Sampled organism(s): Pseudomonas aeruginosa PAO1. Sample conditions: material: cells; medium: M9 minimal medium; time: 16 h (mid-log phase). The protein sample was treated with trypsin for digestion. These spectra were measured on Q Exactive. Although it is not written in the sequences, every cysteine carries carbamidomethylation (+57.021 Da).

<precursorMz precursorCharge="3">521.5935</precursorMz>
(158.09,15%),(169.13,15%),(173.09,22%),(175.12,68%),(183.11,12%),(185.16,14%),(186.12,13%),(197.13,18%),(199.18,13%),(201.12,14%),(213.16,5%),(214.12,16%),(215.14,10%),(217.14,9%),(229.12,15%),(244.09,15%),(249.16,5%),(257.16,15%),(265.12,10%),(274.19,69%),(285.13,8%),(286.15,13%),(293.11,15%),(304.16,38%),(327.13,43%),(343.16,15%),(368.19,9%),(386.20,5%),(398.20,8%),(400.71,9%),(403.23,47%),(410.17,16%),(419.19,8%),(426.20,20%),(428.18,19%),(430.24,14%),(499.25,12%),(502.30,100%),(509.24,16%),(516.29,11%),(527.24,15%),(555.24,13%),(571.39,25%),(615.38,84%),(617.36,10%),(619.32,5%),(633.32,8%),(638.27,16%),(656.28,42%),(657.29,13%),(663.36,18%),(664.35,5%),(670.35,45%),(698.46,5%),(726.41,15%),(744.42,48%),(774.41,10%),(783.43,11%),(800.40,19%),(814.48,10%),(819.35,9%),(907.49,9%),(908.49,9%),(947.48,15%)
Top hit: TPGGDVEYEIVEVR, probability 0.99
Modifications: none; Formula: C68H107N17O25; Monoisotopic mass: 1561.7624 Da; Precursor error: -2.4 ppm; Share of listed intensity explained: 58%; Order taken from the database: T1-D5
Fragment annotation:
- y1, 175.12
- y2, 274.19
- y3, 403.23
- y4, 502.30
- y5, 615.38
- y6, 744.42
- y7, 907.49
- b5, 428.18
- b6, 527.24
- b8, 819.35
- y1-NH3, 158.09
- y2-NH3, 257.16
- y3-NH3, 386.20
- y6-H2O, 726.41
- b5-H2O, 410.17
- b6-H2O, 509.24
- b7-H2O, 638.27
- a6, 499.25
- IV-CO internal, 185.16
- VE-CO internal, 201.12
- IV internal, 213.16
- VE internal, 229.12
- EY-CO internal, 265.12
- EY internal, 293.11
- PGGD internal, 327.13
- PGGDV internal, 426.20
- PGGDVE internal, 555.24
- y7 isotope, 908.49